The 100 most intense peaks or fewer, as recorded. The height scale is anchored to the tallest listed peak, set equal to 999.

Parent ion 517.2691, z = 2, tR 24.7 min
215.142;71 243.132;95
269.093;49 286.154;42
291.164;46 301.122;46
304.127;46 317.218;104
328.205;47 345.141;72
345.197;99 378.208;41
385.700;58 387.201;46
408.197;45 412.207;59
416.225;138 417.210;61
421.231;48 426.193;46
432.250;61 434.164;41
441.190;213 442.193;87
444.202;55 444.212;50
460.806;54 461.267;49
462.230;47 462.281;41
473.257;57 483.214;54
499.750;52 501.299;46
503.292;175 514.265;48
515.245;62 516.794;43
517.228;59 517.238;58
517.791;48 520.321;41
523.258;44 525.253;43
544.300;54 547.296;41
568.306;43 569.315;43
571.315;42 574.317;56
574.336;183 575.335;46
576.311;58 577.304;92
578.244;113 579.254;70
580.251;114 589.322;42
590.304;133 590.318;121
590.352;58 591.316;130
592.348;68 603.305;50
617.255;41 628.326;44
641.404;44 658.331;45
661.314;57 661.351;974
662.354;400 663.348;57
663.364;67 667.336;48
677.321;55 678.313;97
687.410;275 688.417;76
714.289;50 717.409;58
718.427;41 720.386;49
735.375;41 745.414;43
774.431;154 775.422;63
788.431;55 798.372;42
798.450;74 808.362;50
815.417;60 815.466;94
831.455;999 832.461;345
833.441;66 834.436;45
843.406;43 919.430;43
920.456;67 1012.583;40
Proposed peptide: AMGIAGTDVAK, probability 99%
Modified residues: none | Calculated mass: 1032.5274 Da | Share of listed intensity explained: 37% | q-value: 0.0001 | Neutral mass: 1032.524 Da | Termini: one end was not made by the enzyme
Ions assigned: 317.218 -> y3; 345.141 -> AGTD internal; 416.225 -> y9++; 432.250 -> y4; 590.318 -> y6; 661.351 -> y7; 662.354 -> y7 iso1; 774.431 -> y8; 798.372 -> b9-H2O; 831.455 -> y9; 832.461 -> y9 iso1

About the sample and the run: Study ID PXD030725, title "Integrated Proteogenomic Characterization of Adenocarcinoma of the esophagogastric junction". The sample under study is from Homo sapiens. Sample conditions: material: esophagogastric junction tissue. Proteolysis was carried out with trypsin. MS instrument: autoflex.